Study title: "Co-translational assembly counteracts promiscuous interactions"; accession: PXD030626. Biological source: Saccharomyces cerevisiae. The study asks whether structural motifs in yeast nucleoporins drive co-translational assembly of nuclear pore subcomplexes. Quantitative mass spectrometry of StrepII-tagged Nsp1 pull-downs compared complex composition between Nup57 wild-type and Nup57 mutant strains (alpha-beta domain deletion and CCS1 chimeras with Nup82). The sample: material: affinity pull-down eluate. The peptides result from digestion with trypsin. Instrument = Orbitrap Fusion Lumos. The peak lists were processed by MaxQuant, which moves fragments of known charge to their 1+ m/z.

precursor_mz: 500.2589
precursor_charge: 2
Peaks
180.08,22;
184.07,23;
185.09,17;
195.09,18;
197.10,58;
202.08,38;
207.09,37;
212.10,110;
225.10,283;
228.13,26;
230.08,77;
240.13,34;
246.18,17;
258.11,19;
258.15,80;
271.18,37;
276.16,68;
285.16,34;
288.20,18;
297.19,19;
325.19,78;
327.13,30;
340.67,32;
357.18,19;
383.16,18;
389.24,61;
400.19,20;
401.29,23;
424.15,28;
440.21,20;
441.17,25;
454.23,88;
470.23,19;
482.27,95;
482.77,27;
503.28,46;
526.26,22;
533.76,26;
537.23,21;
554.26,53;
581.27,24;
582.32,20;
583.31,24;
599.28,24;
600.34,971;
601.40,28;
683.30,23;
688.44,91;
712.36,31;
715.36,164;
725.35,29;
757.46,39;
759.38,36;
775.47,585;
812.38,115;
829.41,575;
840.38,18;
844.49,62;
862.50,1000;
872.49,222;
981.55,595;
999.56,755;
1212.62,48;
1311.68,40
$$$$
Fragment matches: 258.15 (y(2)-H2O); 276.16 (y(2)); 285.16 (b(3)); 325.19 (internal PNI); 327.13 (internal NDP); 357.18 (internal NIE); 383.16 (b(4)-NH3); 389.24 (y(3)); 400.19 (b(4)); 440.21 (internal LNDP); 441.17 (internal NDPN); 454.23 (internal PNIE); 503.28 (y(4)); 582.32 (y(5)-H2O); 583.31 (y(5)-NH3); 600.34 (y(5)); 715.36 (y(6)); 812.38 (y(7)-NH3); 829.41 (y(7))
Peptide candidates:
- GLNDPNIEK, probability 0.99
Chemical formula: C42H70N12O16
Mass error: -0.0 ppm
Intensity explained: 34%
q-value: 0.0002
From protein: rRNA-processing protein UTP23 (UTP23, Q12339)
Position in protein: 170-178
Taxon: Saccharomyces cerevisiae
Observed mass: 998.503 Da
Stretches of unproven order: G1-L2, E8-K9